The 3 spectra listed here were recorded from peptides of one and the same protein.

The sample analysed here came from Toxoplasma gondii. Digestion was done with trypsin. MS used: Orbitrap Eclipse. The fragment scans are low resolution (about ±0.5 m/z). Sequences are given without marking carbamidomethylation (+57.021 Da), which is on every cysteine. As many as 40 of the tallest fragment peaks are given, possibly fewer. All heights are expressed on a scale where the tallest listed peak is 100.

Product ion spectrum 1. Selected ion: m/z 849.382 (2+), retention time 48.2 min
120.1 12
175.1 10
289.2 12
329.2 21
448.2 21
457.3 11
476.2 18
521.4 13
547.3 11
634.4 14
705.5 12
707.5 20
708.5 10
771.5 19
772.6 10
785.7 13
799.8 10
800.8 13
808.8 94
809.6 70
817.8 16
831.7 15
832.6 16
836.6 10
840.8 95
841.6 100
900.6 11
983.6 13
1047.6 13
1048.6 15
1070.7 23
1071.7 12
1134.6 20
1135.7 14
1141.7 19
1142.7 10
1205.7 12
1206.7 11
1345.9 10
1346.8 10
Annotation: 175.1 = y1, 521.4 = y4, 771.5 = y6, 900.6 = y7, 1047.6 = y8, 1134.6 = y9, 1205.7 = y10, 705.5 = y12^2+, 785.7 = y13^2+, 289.2 = b2, 329.2 = b3-17, 476.2 = b4-17, 547.3 = b5-17, 634.4 = b6-17 or y5, 840.8 = precursor-18^2+, 120.1 = imm. F, 772.6 = y6 13C, 1135.7 = y9 13C, 1206.7 = y10 13C
Assignment: QCGFASFEHLM[Oxidation]QAR
How sure: very high
Alternative assignments: -

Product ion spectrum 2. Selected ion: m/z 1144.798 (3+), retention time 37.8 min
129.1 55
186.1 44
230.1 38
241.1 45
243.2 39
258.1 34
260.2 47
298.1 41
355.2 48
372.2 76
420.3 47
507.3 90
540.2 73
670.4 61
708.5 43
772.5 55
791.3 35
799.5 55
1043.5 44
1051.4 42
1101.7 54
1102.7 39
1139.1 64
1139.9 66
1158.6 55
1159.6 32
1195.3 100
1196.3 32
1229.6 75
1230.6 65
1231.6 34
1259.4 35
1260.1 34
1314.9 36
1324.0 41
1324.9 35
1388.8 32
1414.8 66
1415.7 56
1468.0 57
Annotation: 260.2 = y2, 420.3 = y3, 507.3 = y4, 670.4 = y5, 799.5 = y6, 1043.5 = y8, 1158.6 = y9, 1229.6 = y10, 1414.8 = y12, 772.5 = y13^2+, 1051.4 = y18^2+, 1101.7 = y19^2+, 1259.4 = y22^2+, 1324.0 = y23^2+, 258.1 = b2, 372.2 = b4, 1260.1 = b24^2+, 230.1 = a2, 1139.1 = precursor-18^3+, 1159.6 = y9 13C, 1230.6 = y10 13C, 1415.7 = y12 13C
Assignment: QEGGQGTEEEGETNEENAEGKADEDEYSCLK
How sure: very high
Alternative assignments: -

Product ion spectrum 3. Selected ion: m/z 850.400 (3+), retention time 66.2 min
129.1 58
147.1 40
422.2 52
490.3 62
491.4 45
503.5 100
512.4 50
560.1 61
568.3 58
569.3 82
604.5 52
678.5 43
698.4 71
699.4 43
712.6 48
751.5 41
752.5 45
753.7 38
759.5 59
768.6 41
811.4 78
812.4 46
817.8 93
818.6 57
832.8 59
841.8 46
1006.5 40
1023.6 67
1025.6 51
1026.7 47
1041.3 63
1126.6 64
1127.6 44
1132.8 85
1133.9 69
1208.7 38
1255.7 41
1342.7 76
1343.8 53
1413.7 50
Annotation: 147.1 = y1, 422.2 = y3, 569.3 = y4, 698.4 = y5, 811.4 = y6, 1025.6 = y8, 1126.6 = y9, 1255.7 = y10, 1342.7 = y11, 1413.7 = y12, 751.5 = b7, 1023.6 = b10, 512.4 = b10^2+, 604.5 = b12^2+, 712.6 = b14^2+, 812.4 = y6 13C, 1127.6 = y9 13C, 1343.8 = y11 13C
Assignment: KHADALDGQSLASETDVIEFCDK
How sure: very high
Alternative assignments: -

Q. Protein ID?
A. Translocation protein SEC62 (TGME49_293570, S8GVG0).

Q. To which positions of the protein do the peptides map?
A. KHADALDGQSLASETDVIEFCDK (61-83), QEGGQGTEEEGETNEENAEGKADEDEYSCLK (299-329), QCGFASFEHLMQAR (330-343).

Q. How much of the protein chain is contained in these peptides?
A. Coverage by residue: 68 of 390 (17%).